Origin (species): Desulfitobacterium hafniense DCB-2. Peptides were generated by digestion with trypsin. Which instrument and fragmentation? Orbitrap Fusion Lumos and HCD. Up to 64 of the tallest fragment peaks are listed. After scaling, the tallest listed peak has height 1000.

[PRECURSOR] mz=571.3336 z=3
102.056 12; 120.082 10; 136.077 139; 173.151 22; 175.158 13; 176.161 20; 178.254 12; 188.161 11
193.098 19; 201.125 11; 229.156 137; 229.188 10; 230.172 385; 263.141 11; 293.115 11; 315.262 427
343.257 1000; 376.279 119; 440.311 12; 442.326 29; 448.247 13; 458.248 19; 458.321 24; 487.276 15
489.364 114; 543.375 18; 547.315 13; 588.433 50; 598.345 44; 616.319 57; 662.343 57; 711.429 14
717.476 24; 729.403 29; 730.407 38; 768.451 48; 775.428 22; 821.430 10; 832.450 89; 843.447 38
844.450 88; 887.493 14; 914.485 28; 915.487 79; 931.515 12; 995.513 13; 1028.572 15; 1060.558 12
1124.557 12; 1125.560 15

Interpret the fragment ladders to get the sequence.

Converting the precursor at m/z 571.3336 (3+) to neutral mass gives 1710.979 Da.

y ladder, read from the C-terminal end, beginning with water plus a proton (19.018):
y1 376.279: +357.261 = K(+229.16)
y2 489.364: +113.085 = L/I
y3 588.433: +99.069 = V
y4 717.476: +129.043 = E
MH+ - last y ion: 994.51 = an open gap

b series (read from the N-terminus; start 1.007, a proton):
b2 448.247: +447.240 = a gap that could be A + M(+15.99), or M + S, after taking off the terminal +229.16
b3 547.315: +99.068 = V
b4 662.343: +115.028 = D
b5 775.428: +113.085 = L/I
b6 832.450: +57.022 = G
b7 995.513: +163.063 = Y
b8 1124.557: +129.044 = E
MH+ less water exceeds the last b ion by 569.42, corresponding to an open gap

From these steps alone: [gap 447.240]VDLGYEVLK[+229.1629]. Read L as L or I.

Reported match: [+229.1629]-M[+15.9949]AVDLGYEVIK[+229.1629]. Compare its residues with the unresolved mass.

[+229.1629]-M[+15.9949]A accounts for the 447.240 gap (calc. 447.235).
The whole peptide comes to 1710.963 Da, against 1710.979 measured.

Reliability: 99%
Marked peaks: 102.06 -> imm(E); 136.08 -> imm(Y); 230.17 -> intact tag; 376.28 -> y1+; 448.25 -> b2+; 489.36 -> y2+; 547.32 -> b3+; 588.43 -> y3+; 598.35 -> b4-CH4SO+; 662.34 -> b4+; 711.43 -> b5-CH4SO+; 717.48 -> y4+; 768.45 -> b6-CH4SO+; 775.43 -> b5+; 832.45 -> b6+; 931.52 -> b7-CH4SO+; 995.51 -> b7+; 1060.56 -> b8-CH4SO+; 1124.56 -> b8+; 1125.56 -> b8+ M+1